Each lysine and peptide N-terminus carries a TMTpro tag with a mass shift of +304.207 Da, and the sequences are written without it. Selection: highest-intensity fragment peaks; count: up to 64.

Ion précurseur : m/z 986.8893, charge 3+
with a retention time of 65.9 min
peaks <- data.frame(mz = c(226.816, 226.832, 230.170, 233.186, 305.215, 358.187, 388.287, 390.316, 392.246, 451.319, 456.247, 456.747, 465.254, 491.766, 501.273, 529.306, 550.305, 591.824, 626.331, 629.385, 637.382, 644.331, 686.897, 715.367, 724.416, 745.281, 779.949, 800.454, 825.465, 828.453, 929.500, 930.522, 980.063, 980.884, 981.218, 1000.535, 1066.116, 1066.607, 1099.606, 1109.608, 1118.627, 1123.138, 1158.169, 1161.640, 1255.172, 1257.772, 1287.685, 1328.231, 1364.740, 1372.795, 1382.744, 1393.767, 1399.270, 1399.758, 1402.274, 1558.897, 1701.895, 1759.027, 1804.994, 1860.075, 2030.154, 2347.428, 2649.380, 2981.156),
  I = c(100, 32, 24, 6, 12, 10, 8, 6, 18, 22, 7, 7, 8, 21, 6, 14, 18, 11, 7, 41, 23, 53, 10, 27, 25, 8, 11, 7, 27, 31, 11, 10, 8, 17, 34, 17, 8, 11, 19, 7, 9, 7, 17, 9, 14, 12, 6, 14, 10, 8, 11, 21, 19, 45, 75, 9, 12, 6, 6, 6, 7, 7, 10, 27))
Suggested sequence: SHDALTAVTSLSVDKTSGEK
Conf.: 99%
Next best: none close
Modifications: only the fixed ones
Formula: C109[13C]21H219N27[15N]6O43
Calculated mass: 2957.6491 Da
Precursor error: -1.0 ppm
Share of listed intensity explained: 56%
Cleavages seen: 16 of 19
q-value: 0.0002
Interpreted peaks:
305.215 → intact tag
358.187 → b4(2+)
392.246 → b1
451.319 → y1
456.247 → b6-H2O(2+)
456.747 → b6-H2O(2+) M+1
465.254 → b6(2+)
491.766 → b7-H2O(2+)
529.306 → b2
550.305 → b8(2+)
591.824 → b9-H2O(2+)
629.385 → y6(2+)
637.382 → y3
644.331 → b3
686.897 → y7(2+)
715.367 → b4
724.416 → y4
779.949 → y9(2+)
800.454 → a5
825.465 → y5
828.453 → b5
929.500 → b6
930.522 → y12(2+)
980.063 → y13(2+)
980.884 → parent-H2O(3+)
981.218 → parent-NH3(3+)
1000.535 → b7
1066.116 → y15(2+)
1099.606 → b8
1109.608 → b16-NH3(2+)
1158.169 → y17(2+)
1161.640 → b17(2+)
1257.772 → y6
1287.685 → b10
1372.795 → y7
1382.744 → b11-H2O
1558.897 → y9
1701.895 → b14
2030.154 → y14

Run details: The peptides come from proteins digested with trypsin. Tandem mass spectra were obtained on Orbitrap Fusion Lumos.